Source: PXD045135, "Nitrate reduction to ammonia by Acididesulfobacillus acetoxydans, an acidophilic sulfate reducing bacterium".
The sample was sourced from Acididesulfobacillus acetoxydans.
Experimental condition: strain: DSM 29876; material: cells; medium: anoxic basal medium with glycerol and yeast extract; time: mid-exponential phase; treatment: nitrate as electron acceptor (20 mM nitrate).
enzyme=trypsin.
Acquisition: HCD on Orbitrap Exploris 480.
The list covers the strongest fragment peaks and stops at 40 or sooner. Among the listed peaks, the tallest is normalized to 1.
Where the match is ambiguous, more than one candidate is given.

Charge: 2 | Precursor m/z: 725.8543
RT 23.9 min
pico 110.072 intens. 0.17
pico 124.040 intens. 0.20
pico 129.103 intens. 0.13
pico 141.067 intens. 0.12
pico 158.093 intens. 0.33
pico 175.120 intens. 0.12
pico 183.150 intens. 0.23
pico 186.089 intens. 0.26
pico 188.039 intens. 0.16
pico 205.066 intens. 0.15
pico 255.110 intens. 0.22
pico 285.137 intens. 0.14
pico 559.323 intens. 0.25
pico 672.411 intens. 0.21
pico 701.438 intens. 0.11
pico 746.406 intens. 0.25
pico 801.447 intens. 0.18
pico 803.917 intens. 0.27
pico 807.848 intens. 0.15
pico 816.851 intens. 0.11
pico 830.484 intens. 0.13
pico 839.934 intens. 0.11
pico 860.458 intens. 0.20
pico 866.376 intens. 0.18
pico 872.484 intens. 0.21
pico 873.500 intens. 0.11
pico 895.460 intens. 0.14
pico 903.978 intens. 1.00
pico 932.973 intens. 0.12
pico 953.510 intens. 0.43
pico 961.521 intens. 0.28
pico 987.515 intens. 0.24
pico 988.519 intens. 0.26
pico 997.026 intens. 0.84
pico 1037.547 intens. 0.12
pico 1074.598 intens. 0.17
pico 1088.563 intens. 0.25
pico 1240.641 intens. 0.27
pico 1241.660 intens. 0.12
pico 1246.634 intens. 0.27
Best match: GM[Oxidation]GTTDAEIAEALR - 0.99
Modifications: oxidation on M2
Calculated mass: 1449.6770 Da
Precursor mass error: +11.8 ppm
Cleavages seen: 8 of 13
From protein: Carboxymuconolactone decarboxylase (DEACI_0858, A0A8S0XAP5)
Position in protein: 65-78
Protein's organism: Acididesulfobacillus acetoxydans
Identified fragments: y(1)-NH3 (158.093), y(12) (1246.634), y(9) 13C (988.519), y(5) (559.323), y(10) (1088.563), y(9) (987.515), y(8) (872.484), y(6) (672.411), y(7) (801.447), b(2) (205.066), y(1) (175.120), b(2)-CH4SO (141.067)